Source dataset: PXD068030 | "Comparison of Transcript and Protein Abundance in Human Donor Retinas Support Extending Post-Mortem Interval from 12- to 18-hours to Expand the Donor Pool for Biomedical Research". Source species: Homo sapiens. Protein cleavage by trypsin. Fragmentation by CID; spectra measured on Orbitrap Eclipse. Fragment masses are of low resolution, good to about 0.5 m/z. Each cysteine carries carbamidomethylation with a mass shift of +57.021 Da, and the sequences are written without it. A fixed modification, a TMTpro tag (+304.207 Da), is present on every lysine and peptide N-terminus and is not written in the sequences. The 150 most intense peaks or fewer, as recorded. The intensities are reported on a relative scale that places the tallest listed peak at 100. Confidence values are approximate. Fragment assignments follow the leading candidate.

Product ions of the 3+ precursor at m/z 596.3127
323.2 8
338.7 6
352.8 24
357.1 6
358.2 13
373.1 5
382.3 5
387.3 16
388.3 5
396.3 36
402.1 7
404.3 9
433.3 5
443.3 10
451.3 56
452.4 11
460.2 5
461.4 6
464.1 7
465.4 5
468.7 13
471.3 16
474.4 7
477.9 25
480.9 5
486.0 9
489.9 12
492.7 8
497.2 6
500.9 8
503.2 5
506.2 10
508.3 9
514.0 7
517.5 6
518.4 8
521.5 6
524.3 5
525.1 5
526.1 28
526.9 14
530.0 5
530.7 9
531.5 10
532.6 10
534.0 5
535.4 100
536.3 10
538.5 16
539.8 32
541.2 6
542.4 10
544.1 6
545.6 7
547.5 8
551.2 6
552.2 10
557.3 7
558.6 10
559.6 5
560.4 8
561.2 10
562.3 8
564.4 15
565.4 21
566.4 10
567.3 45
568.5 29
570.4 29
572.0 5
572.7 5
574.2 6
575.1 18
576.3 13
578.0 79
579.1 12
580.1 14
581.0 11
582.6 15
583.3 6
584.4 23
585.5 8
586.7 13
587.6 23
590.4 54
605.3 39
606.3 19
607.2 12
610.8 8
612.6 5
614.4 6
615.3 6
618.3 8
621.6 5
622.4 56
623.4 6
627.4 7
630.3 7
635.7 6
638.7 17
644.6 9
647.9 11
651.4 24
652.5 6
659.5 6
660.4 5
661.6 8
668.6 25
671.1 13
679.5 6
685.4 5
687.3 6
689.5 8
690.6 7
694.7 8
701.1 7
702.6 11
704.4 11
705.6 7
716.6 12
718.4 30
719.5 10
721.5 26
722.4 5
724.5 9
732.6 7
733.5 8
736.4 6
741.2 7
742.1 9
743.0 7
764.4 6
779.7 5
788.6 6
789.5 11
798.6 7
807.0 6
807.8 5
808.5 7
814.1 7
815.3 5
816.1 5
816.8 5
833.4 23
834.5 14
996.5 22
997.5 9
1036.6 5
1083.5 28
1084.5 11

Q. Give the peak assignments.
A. b3++ (352.8) | b4++ (396.3) | b1+ (404.3) | b5++ (477.9) | y3+ (508.3) | b6++ (535.4) | y8++ (542.4) | b2+ (567.3) | prec-H2O+++ (590.4) | y4+ (605.3) | y4+ M+1 (606.3) | b3+ (704.4) | y5+ (718.4) | y5+ M+1 (719.5) | b9++ (733.5) | y6+ (833.4) | y6+ M+1 (834.5) | y7+ (996.5) | y7+ M+1 (997.5) | y8+ (1083.5) | y8+ M+1 (1084.5)

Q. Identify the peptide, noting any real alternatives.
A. VYHSYDLPWFR
Confidence: almost certain
Could also be: none close

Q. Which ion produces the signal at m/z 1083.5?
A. m/z 1083.5 is identified as y8+, representing the last 8 residues (SYDLPWFR), charge 1+.

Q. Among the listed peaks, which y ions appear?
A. y3, y4, y5, y6, y7 and y8.

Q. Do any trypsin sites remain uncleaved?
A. No.

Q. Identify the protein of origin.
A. Phosphatidate cytidylyltransferase 1 (CDS1, Q92903), residues 133 to 143; it is shared, with other genes numbering 1.